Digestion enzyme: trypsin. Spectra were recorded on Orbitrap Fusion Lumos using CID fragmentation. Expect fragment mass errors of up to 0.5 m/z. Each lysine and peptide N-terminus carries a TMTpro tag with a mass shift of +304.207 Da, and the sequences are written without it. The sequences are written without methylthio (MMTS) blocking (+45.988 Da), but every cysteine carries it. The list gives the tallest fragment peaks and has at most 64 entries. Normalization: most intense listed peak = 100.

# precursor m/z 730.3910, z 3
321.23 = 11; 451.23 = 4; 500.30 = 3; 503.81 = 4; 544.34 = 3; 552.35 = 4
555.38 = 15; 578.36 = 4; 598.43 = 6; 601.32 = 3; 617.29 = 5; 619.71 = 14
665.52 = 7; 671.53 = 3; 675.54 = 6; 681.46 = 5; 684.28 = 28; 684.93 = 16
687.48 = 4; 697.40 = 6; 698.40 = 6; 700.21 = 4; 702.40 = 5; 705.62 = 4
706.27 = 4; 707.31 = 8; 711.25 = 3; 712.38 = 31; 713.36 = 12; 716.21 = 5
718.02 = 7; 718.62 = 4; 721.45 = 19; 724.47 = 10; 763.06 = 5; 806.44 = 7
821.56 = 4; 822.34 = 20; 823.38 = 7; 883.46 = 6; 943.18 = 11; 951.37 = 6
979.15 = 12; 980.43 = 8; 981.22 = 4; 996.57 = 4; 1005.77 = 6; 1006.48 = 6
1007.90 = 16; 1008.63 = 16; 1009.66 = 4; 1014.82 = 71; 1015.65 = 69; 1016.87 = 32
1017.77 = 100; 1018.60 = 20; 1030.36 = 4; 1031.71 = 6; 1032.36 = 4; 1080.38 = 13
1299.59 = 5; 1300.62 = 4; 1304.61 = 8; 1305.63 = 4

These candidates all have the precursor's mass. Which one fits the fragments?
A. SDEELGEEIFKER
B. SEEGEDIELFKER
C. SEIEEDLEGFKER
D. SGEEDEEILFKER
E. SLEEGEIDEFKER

D, namely SGEEDEEILFKER. Ion matches (b and y): 5 for A, 7 for B, 4 for C, 13 for D and 5 for E.

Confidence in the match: 99%
Fragment ions:
y6^2+	555.38
b3	578.36
y7^2+	619.71
y8^2+	684.28
b4	707.31
parent-H2O^3+	724.47
y10^2+	806.44
b5	822.34
b5 isotope	823.38
y4	883.46
b6	951.37
y5	996.57
b12^2+	1007.90
b7	1080.38